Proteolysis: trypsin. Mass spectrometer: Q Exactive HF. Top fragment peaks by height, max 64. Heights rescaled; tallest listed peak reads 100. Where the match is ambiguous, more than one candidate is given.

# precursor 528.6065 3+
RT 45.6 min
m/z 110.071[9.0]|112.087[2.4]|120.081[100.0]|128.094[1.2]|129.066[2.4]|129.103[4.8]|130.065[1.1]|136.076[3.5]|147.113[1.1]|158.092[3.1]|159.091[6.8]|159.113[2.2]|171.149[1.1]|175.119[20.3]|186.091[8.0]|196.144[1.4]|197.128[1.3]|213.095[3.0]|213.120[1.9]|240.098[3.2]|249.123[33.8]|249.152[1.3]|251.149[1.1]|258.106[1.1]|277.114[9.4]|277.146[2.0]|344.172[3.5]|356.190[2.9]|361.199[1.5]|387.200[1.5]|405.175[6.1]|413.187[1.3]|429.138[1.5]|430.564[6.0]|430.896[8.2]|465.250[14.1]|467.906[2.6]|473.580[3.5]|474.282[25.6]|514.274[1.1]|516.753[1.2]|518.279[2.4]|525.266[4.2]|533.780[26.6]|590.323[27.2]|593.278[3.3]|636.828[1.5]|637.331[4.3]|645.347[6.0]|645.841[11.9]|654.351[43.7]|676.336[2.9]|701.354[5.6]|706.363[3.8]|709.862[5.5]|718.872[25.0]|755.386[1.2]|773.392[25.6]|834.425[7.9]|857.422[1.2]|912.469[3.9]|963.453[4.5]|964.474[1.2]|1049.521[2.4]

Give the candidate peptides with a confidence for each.
FEQLHRPSDLWR
ID confidence: 99%

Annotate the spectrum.
120.081 [Imm-F], 654.351 [y10^2], 249.123 [a2], 590.323 [y9^2], 533.780 [y8^2], 474.282 [y3], 773.392 [y6], 718.872 [y11^2], 175.119 [y1], 465.250 [y7^2], 645.841 [y10-NH3^2], 110.071 [Imm-H], 159.091 [Imm-W], 405.175 [b3], 645.347 [y10-H2O^2], 709.862 [y11-H2O^2], 525.266 [y8-NH3^2], 912.469 [y7-NH3], 344.172 [y2-NH3], 240.098 [int(EQ-H2O)], 158.092 [y1-NH3], 676.336 [y5], 112.087 [Imm-R-NH3], 1049.521 [y8-NH3], 361.199 [y2], 387.200 [y6^2], 755.386 [y6-H2O], 251.149 [int(LH)], 258.106 [int(EQ)]